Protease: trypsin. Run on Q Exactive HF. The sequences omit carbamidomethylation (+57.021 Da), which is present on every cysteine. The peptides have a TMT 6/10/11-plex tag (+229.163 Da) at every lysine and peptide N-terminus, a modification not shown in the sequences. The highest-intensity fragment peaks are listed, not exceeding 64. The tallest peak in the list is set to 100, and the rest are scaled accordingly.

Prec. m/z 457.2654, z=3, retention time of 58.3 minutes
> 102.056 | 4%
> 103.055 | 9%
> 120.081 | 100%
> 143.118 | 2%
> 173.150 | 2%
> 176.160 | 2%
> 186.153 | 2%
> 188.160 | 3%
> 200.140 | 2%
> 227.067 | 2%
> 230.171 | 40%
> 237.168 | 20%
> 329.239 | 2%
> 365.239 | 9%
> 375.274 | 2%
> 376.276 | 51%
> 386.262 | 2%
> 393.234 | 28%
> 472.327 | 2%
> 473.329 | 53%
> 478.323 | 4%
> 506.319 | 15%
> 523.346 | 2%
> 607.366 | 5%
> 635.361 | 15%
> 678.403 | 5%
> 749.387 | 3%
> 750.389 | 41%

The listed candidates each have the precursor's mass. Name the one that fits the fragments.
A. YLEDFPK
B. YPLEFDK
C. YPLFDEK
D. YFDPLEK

A

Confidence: confident, 99%
Annotation:
- 102.06: Imm-E
- 120.08: Imm-F
- 230.17: cleaved tag
- 237.17: y2++
- 365.24: a1+
- 376.28: y1+
- 393.23: b1+
- 473.33: y2+
- 478.32: a2+
- 506.32: b2+
- 607.37: a3+
- 635.36: b3+
- 750.39: b4+